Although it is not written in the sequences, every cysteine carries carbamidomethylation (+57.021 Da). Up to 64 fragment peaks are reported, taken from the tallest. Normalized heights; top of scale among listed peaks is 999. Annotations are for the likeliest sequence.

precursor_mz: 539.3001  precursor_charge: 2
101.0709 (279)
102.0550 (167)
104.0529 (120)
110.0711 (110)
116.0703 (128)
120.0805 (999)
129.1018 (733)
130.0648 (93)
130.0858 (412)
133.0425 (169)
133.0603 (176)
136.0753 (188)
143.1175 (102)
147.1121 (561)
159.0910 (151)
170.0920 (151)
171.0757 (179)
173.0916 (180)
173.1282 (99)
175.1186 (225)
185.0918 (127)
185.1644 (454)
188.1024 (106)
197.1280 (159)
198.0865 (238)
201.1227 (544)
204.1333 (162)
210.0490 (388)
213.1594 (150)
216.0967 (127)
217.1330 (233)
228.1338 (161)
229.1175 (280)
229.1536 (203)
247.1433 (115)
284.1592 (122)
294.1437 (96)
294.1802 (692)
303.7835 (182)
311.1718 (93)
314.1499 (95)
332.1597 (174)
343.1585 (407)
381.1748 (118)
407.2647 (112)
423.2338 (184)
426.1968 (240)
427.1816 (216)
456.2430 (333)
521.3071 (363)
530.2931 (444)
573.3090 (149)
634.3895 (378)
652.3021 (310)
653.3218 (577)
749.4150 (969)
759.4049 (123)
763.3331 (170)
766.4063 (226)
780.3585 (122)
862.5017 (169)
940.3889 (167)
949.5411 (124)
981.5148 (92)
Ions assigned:
- 147.11: y1
- 294.18: y2
- 407.26: y3
- 521.31: y4
- 634.39: y5
- 749.42: y6
- 862.50: y7
- 949.54: y8
- 216.10: b2
- 129.10: y1-H2O
- 130.09: y1-NH3
- 198.09: b2-H2O
- 311.17: b3-H2O
- 426.20: b4-H2O
- 427.18: b4-NH3
- 653.32: b6-H2O
- 766.41: b7-H2O
- 101.07: a1
- 188.10: a2
- 530.29: p-H2O^2+
- 173.13: int. SI-CO
- 201.12: int. SI
- 228.13: int. IN
- 229.12: int. ID
- 343.16: int. DIN
- 456.24: int. IDIN
- 120.08: immonium F
Putative IDs: {"QSIDINIFK": "99%"}
Chemical formula: C49H80N12O15
Monoisotopic mass: 1076.5866 Da
Matched intensity: 61%
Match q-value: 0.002
Protein match: Major antigen-like (LOC116302483, A0A6P8IMP2)
Protein positions: 843-851
Measured neutral mass: 1076.586 Da
Specificity: one end was not made by the enzyme
Residues whose order the peaks leave open: none

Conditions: Sample: Actinia fragacea. Experimental condition: extract: SDT buffer protein extract, trypsin digest. Digest: trypsin. Acquisition: HCD on Q Exactive HF.